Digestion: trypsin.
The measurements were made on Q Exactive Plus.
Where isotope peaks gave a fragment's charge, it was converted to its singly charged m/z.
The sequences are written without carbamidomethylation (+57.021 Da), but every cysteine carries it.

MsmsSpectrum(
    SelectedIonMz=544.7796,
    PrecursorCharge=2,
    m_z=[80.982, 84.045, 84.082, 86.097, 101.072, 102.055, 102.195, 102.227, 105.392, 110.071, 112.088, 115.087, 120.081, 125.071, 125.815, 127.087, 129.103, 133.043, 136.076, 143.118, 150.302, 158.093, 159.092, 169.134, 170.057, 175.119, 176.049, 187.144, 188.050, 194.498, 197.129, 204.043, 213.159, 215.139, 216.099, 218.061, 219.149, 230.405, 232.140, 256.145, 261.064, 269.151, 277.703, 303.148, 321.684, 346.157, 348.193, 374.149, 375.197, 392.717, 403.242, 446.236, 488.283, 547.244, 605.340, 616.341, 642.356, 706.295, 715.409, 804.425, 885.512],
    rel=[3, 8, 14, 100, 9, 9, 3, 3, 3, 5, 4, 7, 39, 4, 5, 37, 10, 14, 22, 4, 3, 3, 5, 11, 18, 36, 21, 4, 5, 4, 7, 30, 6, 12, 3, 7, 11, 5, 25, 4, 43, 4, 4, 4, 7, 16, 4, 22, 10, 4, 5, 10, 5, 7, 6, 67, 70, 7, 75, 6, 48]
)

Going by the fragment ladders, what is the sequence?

The precursor is at m/z 544.7796, its charge is 2+, and its neutral mass is 1087.545 Da.

Stepping through the y ions from the C-terminus, beginning from water plus a proton (19.018):
y1 175.119: +156.101 = R
y3 375.197: +200.078 = possibly A + E
y4 488.283: +113.086 = L/I
y 616.341: +128.058 = possibly Q, or A + G
y 715.409: +99.068 = V
y 885.512: +170.103 = possibly A + V, or G + L/I
From: last y ion; to: whole peptide (MH+); difference: 203.04 = C(+57.02) with the terminal +43.01

b series, reading in from the N-terminus, initial value a proton (1.007):
b1 204.043: +203.036 = C(+57.02) with the terminal +43.01
b2 261.064: +57.021 = G
b3 374.149: +113.085 = L/I

Reading, N- to C-terminus: (+43.01)-CGLV<gap 128.058>L<gap 200.078>R (unresolved stretches are given as masses). L is written for L/I.

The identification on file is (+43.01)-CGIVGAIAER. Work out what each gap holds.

128.058 = GA (calculated 128.059)
200.078 = AE (calculated 200.080)
The whole peptide comes to 1087.544 Da, against 1087.545 measured.

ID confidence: 0.90
Assigned peaks: 84.045 [Imm-E-H2O], 86.097 [Imm-L/I], 102.055 [Imm-E], 112.088 [Imm-R-NH3], 133.043 [Imm-C(cam)], 158.093 [y1-NH3], 175.119 [y1], 176.049 [a1], 204.043 [b1], 213.159 [IV internal], 261.064 [b2], 346.157 [a3], 374.149 [b3], 375.197 [y3], 488.283 [y4], 616.341 [y6], 715.409 [y7], 885.512 [y9]